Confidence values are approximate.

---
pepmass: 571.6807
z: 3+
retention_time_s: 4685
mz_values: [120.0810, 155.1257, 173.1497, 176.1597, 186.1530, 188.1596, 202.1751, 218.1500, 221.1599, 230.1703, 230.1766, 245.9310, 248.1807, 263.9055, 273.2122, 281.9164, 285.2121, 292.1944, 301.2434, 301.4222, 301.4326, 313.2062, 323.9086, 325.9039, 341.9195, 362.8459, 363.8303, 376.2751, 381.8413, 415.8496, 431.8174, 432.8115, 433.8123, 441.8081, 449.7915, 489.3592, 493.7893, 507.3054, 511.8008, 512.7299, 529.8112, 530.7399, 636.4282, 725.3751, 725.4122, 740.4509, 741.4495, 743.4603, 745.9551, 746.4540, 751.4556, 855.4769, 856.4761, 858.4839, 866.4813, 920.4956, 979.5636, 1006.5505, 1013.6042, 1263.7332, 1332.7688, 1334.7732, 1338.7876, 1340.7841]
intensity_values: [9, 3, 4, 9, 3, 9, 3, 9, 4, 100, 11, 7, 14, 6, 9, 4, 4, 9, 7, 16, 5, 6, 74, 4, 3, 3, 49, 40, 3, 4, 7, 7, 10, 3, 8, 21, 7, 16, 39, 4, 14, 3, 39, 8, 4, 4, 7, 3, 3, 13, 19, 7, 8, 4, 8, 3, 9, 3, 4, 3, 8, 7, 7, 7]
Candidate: (tmt)-M(ox)K(tmt)LDDFIK(tmt) (99%)
Modifications: a TMT 6/10/11-plex tag on the N-terminus, oxidation on M1, a TMT 6/10/11-plex tag on K2 and a TMT 6/10/11-plex tag on K8
Elemental formula: C70[13C]12H136N13[15N]3O20S
Calculated monoisotopic mass: 1712.0151 Da
Protein: IQ motif and SEC7 domain-containing protein 2 (Iqsec2, Q5DU25)
Location: 896-903
Observed mass: 1712.020 Da
Peak annotations: 120.0810: imm(F); 230.1703: tag ion; 376.2751: y1; 489.3592: y2; 636.4282: y3; 751.4556: y4; 866.4813: y5; 979.5636: y6; 1013.6042: b5-64

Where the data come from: Sample origin: Mus musculus. Insoluble proteome of hippocampus from 12-month-old wild-type and N40K transgenic mice (splicing-related Alzheimer's disease model) was profiled to find protein changes in insoluble fractions. Samples were TMT-multiplexed and fractionated by basic pH reverse-phase chromatography before LC-MS/MS. Proteolytic enzyme: trypsin. Fragmentation: HCD; instrument: Q Exactive HF.